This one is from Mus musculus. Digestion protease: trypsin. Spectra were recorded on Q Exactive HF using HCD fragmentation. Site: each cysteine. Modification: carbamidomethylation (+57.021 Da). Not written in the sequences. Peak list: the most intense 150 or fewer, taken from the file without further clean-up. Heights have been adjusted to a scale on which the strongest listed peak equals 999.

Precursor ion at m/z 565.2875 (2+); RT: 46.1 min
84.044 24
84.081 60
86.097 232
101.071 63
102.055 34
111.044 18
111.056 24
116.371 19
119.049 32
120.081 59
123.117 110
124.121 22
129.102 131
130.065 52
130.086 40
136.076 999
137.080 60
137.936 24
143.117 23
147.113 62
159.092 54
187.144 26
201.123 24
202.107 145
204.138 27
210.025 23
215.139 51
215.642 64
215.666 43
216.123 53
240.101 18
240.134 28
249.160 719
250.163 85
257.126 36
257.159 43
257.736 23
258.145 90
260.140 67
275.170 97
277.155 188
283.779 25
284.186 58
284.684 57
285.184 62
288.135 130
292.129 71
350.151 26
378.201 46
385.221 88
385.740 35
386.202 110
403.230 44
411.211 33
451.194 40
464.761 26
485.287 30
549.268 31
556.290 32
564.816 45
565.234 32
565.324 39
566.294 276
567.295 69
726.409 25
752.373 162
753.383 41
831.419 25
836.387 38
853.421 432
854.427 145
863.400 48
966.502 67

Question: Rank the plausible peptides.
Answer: YLTWYQQK 99%

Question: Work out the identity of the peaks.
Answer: 136.076 imm(Y), 249.160 a2, 853.421 y6, 86.097 imm(L/I), 277.155 b2, 752.373 y5, 854.427 y6 iso1, 129.102 y1-H2O, 288.135 internal TW, 386.202 y3-NH3, 275.170 y2, 258.145 y2-NH3, 385.221 y3-H2O, 250.163 a2 iso1, 292.129 internal YQ, 260.140 internal TW-CO, 966.502 y7, 101.071 imm(Q), 147.113 y1, 84.081 imm(K-NH3), 137.080 imm(Y) iso1, 159.092 imm(W), 215.139 internal LT, 378.201 b3, 403.230 y3, 257.159 y2-H2O, 753.383 y5 iso1, 451.194 internal TWY, 130.086 y1-NH3, 836.387 y6-NH3, 257.126 internal QQ, 556.290 precursor-H2O^2, 549.268 y4-NH3, 187.144 internal LT-CO, 350.151 internal WY, 84.044 imm(Q-NH3)

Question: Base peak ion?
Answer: Peak m/z 136.076 -> imm(Y): the immonium ion of tyrosine.

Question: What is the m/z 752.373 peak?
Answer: m/z 752.373 = y5; the last 5 residues (WYQQK), charge 1+.

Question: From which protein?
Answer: Immunoglobulin kappa variable 8-19 (Igkv8-19, A0A0G2JFN8), residues 58 to 65 (other genes whose proteins hold it: 1).